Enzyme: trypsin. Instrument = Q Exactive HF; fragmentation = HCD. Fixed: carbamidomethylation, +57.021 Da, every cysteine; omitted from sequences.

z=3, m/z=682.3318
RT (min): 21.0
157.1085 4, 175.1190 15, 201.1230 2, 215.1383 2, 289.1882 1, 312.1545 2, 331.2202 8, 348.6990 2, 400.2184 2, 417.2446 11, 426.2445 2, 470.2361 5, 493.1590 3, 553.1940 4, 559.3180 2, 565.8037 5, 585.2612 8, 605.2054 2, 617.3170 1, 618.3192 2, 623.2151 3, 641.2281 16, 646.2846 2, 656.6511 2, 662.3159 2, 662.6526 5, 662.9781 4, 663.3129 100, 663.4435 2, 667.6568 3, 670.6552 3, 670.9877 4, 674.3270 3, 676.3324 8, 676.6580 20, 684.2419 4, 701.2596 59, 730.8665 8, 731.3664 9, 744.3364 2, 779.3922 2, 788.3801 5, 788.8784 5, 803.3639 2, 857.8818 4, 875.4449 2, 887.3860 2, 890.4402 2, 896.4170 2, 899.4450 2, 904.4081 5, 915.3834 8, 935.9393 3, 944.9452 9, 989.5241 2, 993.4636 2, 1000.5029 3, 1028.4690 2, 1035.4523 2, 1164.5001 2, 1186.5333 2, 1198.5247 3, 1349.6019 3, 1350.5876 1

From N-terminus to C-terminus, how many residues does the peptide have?
Length: 18 residues.

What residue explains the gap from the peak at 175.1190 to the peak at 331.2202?
It works out to 156.1012, which fits arginine (R) (residue mass 156.1011).

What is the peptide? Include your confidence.
RPTDDGGSEITGYHVERR
Confidence: almost certain
Next best: none found

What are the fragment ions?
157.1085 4 y1-H2O, 175.1190 15 y1, 201.1230 2 ?, 215.1383 2 ?, 289.1882 1 ?, 312.1545 2 ?, 331.2202 8 y2, 348.6990 2 y5++, 400.2184 2 ?, 417.2446 11 ?, 426.2445 2 ?, 470.2361 5 b4, 493.1590 3 ?, 553.1940 4 ?, 559.3180 2 ?, 565.8037 5 y9++, 585.2612 8 b5, 605.2054 2 ?, 617.3170 1 ?, 618.3192 2 ?, 623.2151 3 ?, 641.2281 16 ?, 646.2846 2 ?, 656.6511 2 ?, 662.3159 2 ?, 662.6526 5 ?, 662.9781 4 ?, 663.3129 100 ?, 663.4435 2 ?, 667.6568 3 ?, 670.6552 3 ?, 670.9877 4 ?, 674.3270 3 ?, 676.3324 8 parent-H2O+++, 676.6580 20 parent-NH3+++, 684.2419 4 ?, 701.2596 59 ?, 730.8665 8 y13++, 731.3664 9 y13++ isotope, 744.3364 2 ?, 779.3922 2 ?, 788.3801 5 y14++, 788.8784 5 y14++ isotope, 803.3639 2 ?, 857.8818 4 b16++, 875.4449 2 ?, 887.3860 2 a9, 890.4402 2 ?, 896.4170 2 y16++, 899.4450 2 y7-NH3, 904.4081 5 ?, 915.3834 8 b9, 935.9393 3 b17++, 944.9452 9 y17++, 989.5241 2 ?, 993.4636 2 ?, 1000.5029 3 y8-NH3, 1028.4690 2 b10, 1035.4523 2 ?, 1164.5001 2 ?, 1186.5333 2 b12, 1198.5247 3 ?, 1349.6019 3 b13, 1350.5876 1 ?
Probably co-isolated: LSEMTEQDQQR (2+, m/z 682.81): b2 201.1230, y5 674.3270, y6 803.3639, y7 904.4081, y8 1035.4523, y9 1164.5001